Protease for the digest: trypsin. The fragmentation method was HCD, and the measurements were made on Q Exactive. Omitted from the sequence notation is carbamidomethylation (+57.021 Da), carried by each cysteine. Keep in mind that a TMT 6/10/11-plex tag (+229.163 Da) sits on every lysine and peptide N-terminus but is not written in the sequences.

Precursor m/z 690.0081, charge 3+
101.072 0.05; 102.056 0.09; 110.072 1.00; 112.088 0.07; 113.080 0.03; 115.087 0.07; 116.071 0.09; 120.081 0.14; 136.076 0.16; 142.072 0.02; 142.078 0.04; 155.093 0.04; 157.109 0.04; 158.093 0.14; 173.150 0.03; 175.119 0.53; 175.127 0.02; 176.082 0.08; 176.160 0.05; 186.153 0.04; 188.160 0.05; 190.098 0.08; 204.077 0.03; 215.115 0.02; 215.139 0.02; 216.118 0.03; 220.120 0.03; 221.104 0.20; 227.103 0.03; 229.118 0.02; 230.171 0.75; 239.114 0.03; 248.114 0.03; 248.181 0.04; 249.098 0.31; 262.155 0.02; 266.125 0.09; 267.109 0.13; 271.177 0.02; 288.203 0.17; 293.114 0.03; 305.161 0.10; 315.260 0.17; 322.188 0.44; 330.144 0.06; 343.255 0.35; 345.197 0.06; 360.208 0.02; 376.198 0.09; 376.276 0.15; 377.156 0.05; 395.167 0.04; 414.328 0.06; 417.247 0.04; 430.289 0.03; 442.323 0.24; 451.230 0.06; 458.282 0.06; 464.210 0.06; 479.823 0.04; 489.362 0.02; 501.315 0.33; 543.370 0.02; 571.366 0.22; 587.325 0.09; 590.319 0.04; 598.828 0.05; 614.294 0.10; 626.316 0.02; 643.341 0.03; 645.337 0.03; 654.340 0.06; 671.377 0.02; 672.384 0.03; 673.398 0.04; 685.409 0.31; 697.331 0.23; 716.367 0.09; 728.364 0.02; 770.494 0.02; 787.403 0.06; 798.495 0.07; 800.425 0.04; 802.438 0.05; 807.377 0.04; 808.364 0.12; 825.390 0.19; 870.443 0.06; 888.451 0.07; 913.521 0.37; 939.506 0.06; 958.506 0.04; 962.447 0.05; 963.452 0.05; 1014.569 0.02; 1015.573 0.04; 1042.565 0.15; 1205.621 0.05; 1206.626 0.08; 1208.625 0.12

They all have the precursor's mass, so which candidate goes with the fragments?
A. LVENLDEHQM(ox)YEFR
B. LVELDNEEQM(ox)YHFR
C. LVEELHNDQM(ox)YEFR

Candidate A.

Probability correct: 0.99
Peak assignments:
* 101.072 = Q immonium
* 102.056 = E immonium
* 110.072 = H immonium
* 112.088 = R-17 immonium
* 120.081 = F immonium
* 136.076 = Y immonium
* 157.109 = y1-18
* 158.093 = y1-17
* 175.119 = y1
* 229.118 = internal VE
* 230.171 = whole tag
* 239.114 = internal EH-28
* 249.098 = internal EH-18
* 266.125 = internal HQ
* 267.109 = internal EH
* 293.114 = internal YE
* 305.161 = y2-17
* 315.260 = a1
* 322.188 = y2
* 343.255 = b1
* 377.156 = internal EHQ-18
* 395.167 = internal EHQ
* 414.328 = a2
* 442.323 = b2
* 451.230 = y3
* 543.370 = a3
* 571.366 = b3
* 590.319 = b8^2+
* 614.294 = y4
* 645.337 = b9-18^2+
* 654.340 = b9^2+
* 685.409 = b4
* 697.331 = y5-64
* 770.494 = a5
* 798.495 = b5
* 825.390 = y6-64
* 913.521 = b6
* 962.447 = y7-64
* 963.452 = y7-64 M+1
* 1014.569 = a7
* 1042.565 = b7